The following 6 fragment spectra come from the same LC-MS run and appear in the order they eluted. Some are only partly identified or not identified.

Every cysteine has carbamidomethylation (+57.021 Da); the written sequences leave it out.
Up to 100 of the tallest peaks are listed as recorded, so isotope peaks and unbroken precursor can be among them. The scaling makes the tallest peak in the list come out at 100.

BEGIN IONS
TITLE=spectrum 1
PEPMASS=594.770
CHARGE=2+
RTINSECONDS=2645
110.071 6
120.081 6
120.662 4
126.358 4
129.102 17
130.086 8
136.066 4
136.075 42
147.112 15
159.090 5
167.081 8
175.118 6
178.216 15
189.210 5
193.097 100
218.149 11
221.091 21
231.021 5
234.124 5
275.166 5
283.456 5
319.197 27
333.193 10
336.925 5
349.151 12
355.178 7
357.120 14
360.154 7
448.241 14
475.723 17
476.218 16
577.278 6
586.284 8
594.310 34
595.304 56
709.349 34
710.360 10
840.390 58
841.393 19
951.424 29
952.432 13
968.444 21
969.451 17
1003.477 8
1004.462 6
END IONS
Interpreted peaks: 147.112 = y1; 218.149 = y2; 319.197 = y3; 448.241 = y4; 709.349 = y6; 355.178 = y6^2; 840.390 = y7; 968.444 = y8; 221.091 = b2; 349.151 = b3; 129.102 = y1-H2O; 130.086 = y1-NH3; 951.424 = y8-NH3; 475.723 = y8-H2O^2; 476.218 = y8-NH3^2; 193.097 = a2; 120.081 = imm(F); 136.075 = imm(Y); 841.393 = y7 isotope; 952.432 = y8-NH3 isotope; 969.451 = y8 isotope
Possible sequences:
1) GYQMNFETAK (prob. 0.99)

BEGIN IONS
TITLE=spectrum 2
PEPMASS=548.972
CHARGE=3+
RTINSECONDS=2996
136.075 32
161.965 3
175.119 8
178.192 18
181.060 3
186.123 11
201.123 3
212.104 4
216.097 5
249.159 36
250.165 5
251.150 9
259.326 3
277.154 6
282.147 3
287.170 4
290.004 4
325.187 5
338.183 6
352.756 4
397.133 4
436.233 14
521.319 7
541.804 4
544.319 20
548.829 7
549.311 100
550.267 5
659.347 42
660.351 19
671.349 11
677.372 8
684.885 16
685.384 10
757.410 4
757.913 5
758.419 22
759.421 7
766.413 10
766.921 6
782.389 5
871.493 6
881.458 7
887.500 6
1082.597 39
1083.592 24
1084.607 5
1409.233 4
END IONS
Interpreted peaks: 175.119 = y1; 544.319 = y5; 659.347 = y6; 758.419 = y7; 871.493 = y8; 1082.597 = y10; 541.804 = y10^2; 684.885 = y13^2; 766.413 = y14^2; 277.154 = b2; 887.500 = b8; 757.410 = y14-H2O^2; 249.159 = a2; 186.123 = int(GK); 212.104 = int(PN); 287.170 = int(TGK); 325.187 = int(PNL); 136.075 = imm(Y); 250.165 = a2 isotope; 660.351 = y6 isotope; 685.384 = y13^2 isotope; 757.913 = y14-H2O^2 isotope; 759.421 = y7 isotope; 766.921 = y14^2 isotope; 1083.592 = y10 isotope
Possible sequences:
1) LYTGKPNLVN[+0.9840]GLQAR (prob. 0.99)

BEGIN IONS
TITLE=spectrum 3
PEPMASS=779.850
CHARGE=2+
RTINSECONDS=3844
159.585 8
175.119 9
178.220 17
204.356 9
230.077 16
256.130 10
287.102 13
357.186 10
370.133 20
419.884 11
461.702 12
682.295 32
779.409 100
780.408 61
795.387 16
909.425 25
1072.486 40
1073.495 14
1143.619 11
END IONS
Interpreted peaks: 682.295 = y6; 795.387 = y7; 909.425 = y8; 1072.486 = y9; 230.077 = b2; 287.102 = b3; 370.133 = b4-H2O; 1073.495 = y9 isotope
Possible sequences:
1) NDGTVYNIGNCFGK (prob. 0.90)

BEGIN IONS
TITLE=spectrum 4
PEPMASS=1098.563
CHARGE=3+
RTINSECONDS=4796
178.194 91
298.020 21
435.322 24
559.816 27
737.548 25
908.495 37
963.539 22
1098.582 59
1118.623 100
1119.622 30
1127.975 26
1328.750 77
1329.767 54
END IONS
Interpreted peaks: none
Possible sequences: none found

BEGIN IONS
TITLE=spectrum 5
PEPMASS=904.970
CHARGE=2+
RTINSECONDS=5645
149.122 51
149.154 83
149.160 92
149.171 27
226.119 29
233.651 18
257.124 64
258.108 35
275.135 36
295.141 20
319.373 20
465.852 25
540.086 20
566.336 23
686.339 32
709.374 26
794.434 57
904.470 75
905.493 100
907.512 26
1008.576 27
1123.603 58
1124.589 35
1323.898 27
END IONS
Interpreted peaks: 275.135 = y2; 686.339 = y6; 566.336 = b5; 794.434 = b7; 907.512 = b8; 1008.576 = b9; 1123.603 = b10; 257.124 = y2-H2O; 258.108 = y2-NH3; 709.374 = b13-H2O^2
Possible sequences:
1) LHTTLLDITDPQSVQQ (prob. 0.90)

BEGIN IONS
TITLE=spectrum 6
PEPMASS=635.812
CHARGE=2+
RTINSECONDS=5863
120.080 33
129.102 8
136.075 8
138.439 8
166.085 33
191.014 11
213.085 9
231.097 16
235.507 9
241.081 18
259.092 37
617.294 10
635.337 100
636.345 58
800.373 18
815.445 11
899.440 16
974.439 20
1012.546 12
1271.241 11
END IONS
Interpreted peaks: 166.085 = y1; 800.373 = y6; 899.440 = y7; 1012.546 = y8; 259.092 = b2; 241.081 = b2-H2O; 974.439 = b8-H2O; 231.097 = a2; 120.080 = imm(F); 136.075 = imm(Y)
Possible sequences:
1) EEIVDKYDLF (prob. 0.90)

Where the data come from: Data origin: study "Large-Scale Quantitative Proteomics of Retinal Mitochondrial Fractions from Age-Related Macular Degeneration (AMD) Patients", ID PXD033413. Source organism: Homo sapiens. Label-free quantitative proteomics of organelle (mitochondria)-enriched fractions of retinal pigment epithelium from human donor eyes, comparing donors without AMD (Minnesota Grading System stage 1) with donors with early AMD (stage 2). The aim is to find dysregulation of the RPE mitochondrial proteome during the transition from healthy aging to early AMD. Digested with trypsin. Recorded on Orbitrap Fusion Lumos.